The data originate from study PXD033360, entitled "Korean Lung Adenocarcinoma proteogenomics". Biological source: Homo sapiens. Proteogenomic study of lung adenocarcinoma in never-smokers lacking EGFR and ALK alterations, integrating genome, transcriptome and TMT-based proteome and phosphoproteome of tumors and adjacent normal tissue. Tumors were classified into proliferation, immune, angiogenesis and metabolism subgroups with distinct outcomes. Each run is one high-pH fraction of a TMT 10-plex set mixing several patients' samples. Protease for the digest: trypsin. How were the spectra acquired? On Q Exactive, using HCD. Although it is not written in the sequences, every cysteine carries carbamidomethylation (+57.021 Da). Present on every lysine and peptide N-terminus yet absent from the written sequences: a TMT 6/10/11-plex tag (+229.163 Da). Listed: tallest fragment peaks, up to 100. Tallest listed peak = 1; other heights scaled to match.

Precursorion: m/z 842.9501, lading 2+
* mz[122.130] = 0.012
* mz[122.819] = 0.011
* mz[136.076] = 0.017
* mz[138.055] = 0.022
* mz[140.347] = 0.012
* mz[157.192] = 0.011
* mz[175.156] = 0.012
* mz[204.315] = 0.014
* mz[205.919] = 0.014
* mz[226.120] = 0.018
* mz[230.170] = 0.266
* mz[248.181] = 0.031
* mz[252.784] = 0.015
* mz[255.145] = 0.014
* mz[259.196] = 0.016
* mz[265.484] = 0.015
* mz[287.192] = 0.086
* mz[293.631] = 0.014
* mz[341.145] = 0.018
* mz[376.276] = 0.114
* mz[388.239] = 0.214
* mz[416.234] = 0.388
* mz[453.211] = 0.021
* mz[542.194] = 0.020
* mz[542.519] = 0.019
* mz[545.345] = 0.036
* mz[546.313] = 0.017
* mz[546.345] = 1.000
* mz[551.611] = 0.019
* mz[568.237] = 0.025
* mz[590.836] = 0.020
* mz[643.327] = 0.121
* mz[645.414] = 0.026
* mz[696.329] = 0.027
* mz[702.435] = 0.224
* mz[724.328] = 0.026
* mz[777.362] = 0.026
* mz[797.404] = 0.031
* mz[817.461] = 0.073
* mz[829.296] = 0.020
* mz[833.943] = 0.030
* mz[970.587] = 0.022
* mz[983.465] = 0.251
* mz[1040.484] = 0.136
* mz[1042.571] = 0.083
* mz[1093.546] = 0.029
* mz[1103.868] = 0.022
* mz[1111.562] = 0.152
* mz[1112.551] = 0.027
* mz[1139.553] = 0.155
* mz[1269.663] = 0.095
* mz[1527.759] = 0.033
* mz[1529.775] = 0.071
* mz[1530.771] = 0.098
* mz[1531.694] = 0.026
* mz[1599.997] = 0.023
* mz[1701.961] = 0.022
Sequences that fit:
1) GEP[Oxidation]GGPGADGVP[Oxidation]GK	medium, 70%
Measured neutral mass: 1683.886 Da
Fragment assignments:
226.120,internal PGA
230.170,tag ion
259.196,a1
287.192,b1
341.145,internal PGAD
376.276,y1
388.239,a2
416.234,b2
453.211,internal P[Oxidation]GGPGA
546.345,y3
643.327,b5
645.414,y4
702.435,y5
797.404,b7
817.461,y6
833.943,p-H2O^2
983.465,b9
1040.484,b10
1042.571,y9
1111.562,a11
1139.553,b11
1269.663,y12